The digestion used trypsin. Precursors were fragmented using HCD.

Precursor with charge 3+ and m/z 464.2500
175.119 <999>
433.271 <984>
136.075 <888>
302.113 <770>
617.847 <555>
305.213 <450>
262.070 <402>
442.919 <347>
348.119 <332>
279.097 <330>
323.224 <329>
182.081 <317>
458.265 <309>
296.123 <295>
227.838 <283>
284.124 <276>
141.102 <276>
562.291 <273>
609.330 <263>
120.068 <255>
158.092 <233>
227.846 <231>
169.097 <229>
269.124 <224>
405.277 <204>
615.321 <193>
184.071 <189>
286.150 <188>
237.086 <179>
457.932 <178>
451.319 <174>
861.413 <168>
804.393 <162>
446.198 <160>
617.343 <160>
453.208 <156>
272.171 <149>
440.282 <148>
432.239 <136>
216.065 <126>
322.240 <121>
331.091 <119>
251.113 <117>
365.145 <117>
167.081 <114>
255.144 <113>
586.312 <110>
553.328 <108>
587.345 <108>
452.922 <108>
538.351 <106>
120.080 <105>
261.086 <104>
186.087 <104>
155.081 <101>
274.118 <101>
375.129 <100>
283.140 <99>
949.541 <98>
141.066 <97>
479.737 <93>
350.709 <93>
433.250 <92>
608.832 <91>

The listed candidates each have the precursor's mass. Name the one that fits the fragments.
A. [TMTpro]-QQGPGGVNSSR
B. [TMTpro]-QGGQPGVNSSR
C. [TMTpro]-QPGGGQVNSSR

C: [TMTpro]-QPGGGQVNSSR.

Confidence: very strong
What each peak is: 175.119 -> y1, 562.291 -> y5, 804.393 -> y8, 861.413 -> y9, 479.737 -> y10²⁺, 433.271 -> b1, 587.345 -> b3, 158.092 -> y1-NH3, 446.198 -> y4-NH3, 405.277 -> a1, 269.124 -> PGGG internal, 305.213 -> intact tag